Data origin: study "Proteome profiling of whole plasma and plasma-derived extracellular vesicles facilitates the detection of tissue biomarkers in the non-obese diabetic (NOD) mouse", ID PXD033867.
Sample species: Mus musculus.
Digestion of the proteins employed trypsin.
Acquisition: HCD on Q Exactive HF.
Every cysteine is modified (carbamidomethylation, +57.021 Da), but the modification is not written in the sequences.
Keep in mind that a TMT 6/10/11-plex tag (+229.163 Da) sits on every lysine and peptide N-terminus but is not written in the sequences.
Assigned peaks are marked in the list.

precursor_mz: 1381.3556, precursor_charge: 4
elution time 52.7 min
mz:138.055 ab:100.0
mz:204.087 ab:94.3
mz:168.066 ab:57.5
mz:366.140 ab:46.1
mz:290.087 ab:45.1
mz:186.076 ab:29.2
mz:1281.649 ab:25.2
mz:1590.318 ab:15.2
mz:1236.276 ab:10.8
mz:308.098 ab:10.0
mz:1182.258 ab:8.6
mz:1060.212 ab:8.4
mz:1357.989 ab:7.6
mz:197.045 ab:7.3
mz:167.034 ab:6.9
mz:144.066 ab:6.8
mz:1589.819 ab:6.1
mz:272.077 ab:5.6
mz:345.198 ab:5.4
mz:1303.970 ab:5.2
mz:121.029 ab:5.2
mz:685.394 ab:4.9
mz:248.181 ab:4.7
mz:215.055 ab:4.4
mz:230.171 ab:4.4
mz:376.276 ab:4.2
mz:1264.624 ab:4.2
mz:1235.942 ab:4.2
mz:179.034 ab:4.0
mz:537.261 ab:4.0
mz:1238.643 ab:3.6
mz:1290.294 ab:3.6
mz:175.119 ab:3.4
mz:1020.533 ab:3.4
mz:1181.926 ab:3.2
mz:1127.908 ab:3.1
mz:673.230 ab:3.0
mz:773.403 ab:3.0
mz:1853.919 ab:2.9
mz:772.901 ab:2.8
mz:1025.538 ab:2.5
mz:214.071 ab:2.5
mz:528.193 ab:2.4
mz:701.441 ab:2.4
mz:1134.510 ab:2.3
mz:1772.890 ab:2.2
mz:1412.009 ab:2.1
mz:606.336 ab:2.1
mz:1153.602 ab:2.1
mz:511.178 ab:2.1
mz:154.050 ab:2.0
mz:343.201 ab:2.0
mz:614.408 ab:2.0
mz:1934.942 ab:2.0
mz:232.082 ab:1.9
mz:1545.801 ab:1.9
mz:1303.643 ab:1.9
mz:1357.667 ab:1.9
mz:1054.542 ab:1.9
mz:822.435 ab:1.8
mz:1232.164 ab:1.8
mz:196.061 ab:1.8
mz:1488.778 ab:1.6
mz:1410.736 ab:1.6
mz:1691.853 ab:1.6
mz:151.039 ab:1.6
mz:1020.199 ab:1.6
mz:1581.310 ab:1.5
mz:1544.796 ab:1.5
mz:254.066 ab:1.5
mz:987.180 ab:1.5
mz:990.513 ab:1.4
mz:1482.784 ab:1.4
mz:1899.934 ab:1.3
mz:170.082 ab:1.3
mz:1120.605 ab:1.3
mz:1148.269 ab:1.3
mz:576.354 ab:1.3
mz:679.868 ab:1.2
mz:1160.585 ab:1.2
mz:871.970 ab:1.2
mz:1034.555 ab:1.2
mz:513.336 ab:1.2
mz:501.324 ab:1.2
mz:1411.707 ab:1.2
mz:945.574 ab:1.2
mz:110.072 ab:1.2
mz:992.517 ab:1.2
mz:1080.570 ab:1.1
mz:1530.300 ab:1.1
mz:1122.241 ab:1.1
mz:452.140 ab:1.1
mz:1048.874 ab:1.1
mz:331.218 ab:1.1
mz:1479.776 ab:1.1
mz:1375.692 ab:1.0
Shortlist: unknown
Measured neutral mass: 5521.393 Da